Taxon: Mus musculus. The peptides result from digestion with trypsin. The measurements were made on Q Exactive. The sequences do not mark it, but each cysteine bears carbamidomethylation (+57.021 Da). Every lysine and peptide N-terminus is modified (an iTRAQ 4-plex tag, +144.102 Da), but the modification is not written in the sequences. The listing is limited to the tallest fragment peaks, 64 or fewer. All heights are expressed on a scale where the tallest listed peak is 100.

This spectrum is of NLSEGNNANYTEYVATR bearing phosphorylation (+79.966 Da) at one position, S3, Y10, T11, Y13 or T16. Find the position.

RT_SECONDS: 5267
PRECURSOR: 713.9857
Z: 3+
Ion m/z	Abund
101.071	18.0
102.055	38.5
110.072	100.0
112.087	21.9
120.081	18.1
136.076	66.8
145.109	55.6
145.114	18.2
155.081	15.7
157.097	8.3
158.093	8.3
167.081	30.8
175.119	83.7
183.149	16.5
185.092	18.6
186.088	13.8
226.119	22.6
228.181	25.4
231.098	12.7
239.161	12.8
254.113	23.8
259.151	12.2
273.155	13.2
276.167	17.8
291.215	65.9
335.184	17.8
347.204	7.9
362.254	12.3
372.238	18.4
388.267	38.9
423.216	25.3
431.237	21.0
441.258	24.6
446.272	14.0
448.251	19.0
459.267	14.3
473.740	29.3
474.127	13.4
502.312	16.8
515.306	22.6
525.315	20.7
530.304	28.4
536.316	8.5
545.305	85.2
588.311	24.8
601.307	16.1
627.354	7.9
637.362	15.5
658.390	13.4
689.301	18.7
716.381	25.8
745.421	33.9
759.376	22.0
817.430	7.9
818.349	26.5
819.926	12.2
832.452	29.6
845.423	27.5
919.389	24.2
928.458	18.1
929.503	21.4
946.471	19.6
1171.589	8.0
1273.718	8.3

The location is Y13: NLSEGNNANYTEY[Phospho]VATR. The ions y5 at 689.301 and y6 at 818.349 fit Y13 and not T11. Evidence: y5 at 689.301, y6 at 818.349 and y7 at 919.389. Fits Y13. Does not fit Y10. The assignment to Y13 agrees with y2 at 276.167, y3 at 347.204 and y4 at 446.272, while the assignment to T16 does not.

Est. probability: 0.99
Peak labels: {"imm. E": 102.055, "imm. R-NH3": 112.087, "imm. Y": 136.076, "whole tag": 145.109, "y1-NH3": 158.093, "y1": 175.119, "b1": 259.151, "y2": 276.167, "y3": 347.204, "b2": 372.238, "b3-H2O": 441.258, "y4": 446.272, "b3": 459.267, "int. TEY[Phospho]": 474.127, "b4": 588.311, "y5": 689.301, "b6": 759.376, "y6": 818.349, "y7": 919.389}